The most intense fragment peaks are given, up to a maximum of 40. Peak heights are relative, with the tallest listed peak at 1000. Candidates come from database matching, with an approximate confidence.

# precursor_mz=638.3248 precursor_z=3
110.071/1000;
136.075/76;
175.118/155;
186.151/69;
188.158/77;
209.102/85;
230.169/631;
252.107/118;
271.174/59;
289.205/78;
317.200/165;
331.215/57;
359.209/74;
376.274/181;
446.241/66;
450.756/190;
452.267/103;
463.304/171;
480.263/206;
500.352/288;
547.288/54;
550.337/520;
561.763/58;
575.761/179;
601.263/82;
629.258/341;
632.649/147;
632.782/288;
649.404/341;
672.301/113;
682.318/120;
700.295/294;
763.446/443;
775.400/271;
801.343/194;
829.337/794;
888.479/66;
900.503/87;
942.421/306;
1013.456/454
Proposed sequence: (tmt)-SYC(mmts)AEIAHNVSSK(tmt), probability 99%
PTMs: a TMT 6/10/11-plex tag on the N-terminus, methylthio (MMTS) blocking on C3 and a TMT 6/10/11-plex tag on K13
Monoisotopic mass: 1911.9588 Da
Intensity explained: 86%
Cleavages seen: 12 of 12
Order not fixed by the main ion series: none
Fragment matches: 376.274 (y1+) | 463.304 (y2+) | 550.337 (y3+) | 649.404 (y4+) | 763.446 (y5+) | 900.503 (y6+) | 450.756 (y6++) | 317.200 (b1+) | 480.263 (b2+) | 629.258 (b3+) | 700.295 (b4+) | 829.337 (b5+) | 942.421 (b6+) | 1013.456 (b7+) | 575.761 (b8++) | 632.782 (b9++) | 682.318 (b10++) | 289.205 (a1+) | 452.267 (a2+) | 601.263 (a3+) | 672.301 (a4+) | 801.343 (a5+) | 632.649 (precursor-NH3+++) | 209.102 (internal AH) | 252.107 (internal HN) | 110.071 (immonium H) | 136.075 (immonium Y) | 230.169 (intact tag)

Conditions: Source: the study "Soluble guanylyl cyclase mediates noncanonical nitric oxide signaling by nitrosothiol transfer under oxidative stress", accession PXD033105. The study's record names Mus musculus and Rattus norvegicus. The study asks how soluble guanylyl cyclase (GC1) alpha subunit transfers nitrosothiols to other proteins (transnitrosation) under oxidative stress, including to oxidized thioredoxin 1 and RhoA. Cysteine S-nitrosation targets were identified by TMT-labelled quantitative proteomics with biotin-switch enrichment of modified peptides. For digestion, trypsin was used. Data were collected on Q Exactive HF.